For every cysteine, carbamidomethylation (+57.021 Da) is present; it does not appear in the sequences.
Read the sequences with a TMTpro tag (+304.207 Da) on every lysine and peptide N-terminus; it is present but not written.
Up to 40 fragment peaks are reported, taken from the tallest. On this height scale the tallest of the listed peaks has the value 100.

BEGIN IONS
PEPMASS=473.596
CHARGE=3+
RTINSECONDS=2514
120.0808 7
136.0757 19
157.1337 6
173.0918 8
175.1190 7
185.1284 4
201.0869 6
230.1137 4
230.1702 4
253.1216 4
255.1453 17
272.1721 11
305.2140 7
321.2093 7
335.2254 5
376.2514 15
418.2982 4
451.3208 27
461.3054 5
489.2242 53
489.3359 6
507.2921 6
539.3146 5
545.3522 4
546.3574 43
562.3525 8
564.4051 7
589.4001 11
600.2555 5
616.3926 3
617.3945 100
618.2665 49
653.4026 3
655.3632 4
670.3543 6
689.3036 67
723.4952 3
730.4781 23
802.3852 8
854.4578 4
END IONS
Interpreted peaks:
617.3945 → b4
689.3036 → y6
489.2242 → y4
618.2665 → y5
546.3574 → b3
730.4781 → b5
255.1453 → y2-17
376.2514 → b1
589.4001 → a4
272.1721 → y2
173.0918 → internal AE-28
802.3852 → y7
305.2140 → tag ion
175.1190 → y1
489.3359 → b2
201.0869 → internal AE
157.1337 → internal AL-28
600.2555 → y5-18
185.1284 → internal AL
Candidates, best first:
1) ALGALAEGCPR (99%)
Modifications: only the fixed ones
Bonds covered: 9 of 10
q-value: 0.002

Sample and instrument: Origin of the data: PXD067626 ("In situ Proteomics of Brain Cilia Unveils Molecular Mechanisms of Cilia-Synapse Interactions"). The analysed material came from Mus musculus. Sample details: extract: streptavidin-enriched biotinylated proteins; fraction: fraction 6. Protease used: trypsin. The experiment used HCD for fragmentation.